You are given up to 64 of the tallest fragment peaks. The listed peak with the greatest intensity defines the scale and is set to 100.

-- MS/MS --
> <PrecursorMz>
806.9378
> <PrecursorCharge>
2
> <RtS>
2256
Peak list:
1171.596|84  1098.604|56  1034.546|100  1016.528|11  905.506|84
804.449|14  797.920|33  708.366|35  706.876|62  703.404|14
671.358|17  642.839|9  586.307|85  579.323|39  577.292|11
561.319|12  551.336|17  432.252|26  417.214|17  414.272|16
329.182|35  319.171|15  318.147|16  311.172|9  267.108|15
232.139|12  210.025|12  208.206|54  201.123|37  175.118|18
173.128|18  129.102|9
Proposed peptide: SLAGLHETTTAVISGR (0.99)
Formula: C68H117N21O24 | Calculated mass: 1611.8580 Da | Intensity explained: 80% | Bonds covered: 12 of 15 | Species: Amycolatopsis mediterranei | Measured neutral mass: 1611.861 Da | Stretches of unproven order: S1-L2, T10-V12
Peak identities:
175.118 y1
232.139 y2
319.171 y3
432.252 y4
703.404 y7
804.449 y8
905.506 y9
1034.546 y10
1171.596 y11
586.307 y11^2
642.839 y12^2
671.358 y13^2
706.876 y14^2
201.123 b2
329.182 b4
579.323 b6
708.366 b7
1016.528 y10-H2O
577.292 y11-H2O^2
311.172 b4-H2O
561.319 b6-H2O
173.128 a2
797.920 p-H2O^2
267.108 int HE

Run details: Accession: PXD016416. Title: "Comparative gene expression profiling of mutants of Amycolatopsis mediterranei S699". Sample origin: Amycolatopsis mediterranei S699. Conditions of this sample: material: cells. Protein digestion was performed with trypsin. Measured on Q Exactive.